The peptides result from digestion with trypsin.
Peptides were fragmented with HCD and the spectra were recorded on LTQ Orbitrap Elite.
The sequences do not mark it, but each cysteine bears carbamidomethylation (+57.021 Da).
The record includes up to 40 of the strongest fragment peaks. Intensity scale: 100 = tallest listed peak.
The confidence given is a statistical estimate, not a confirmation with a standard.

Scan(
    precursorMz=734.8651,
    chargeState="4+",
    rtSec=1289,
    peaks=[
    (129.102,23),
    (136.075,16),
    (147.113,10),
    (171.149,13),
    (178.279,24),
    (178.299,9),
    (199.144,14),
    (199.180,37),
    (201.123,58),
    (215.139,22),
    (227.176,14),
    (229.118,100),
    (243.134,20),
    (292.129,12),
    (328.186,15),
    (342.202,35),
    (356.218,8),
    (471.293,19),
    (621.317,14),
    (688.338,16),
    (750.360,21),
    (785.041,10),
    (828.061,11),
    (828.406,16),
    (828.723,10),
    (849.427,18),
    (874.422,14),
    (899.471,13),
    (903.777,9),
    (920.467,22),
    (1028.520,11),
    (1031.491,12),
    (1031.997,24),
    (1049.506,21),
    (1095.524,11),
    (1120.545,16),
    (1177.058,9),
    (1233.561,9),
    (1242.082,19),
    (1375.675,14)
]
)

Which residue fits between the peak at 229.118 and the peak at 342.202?
The distance between the peaks is 113.084, which fits the residue mass of leucine or isoleucine (L/I), 113.084.

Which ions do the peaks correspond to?
y1-H2O at 129.10, immonium Y at 136.08, y1 at 147.11, int. LI-CO at 199.18, a2 at 201.12, int. EL-CO at 215.14, int. LI at 227.18, b2 at 229.12, int. EL at 243.13, int. YQ at 292.13, b3 at 342.20, int. ELI at 356.22, y4 at 621.32, y12++ at 688.34, y5 at 750.36, y20+++ at 785.04, y21+++ at 828.06, y6 at 849.43, y15++ at 874.42, y7 at 920.47, y18++ at 1031.49, y18++ M+1 at 1032.00, y8 at 1049.51, y19++ at 1095.52, y9 at 1120.55, y20++ at 1177.06, y12 at 1375.68

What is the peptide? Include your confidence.
* VELIEYQSNIKEDPSAAEAVECWKK: 99%

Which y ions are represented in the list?
y1, y4, y5, y6, y7, y8, y9, y12, y15, y18, y19, y20 and y21.

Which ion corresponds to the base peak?
Peak at m/z 229.118, assigned b2: the first 2 residues (VE), charge 1+.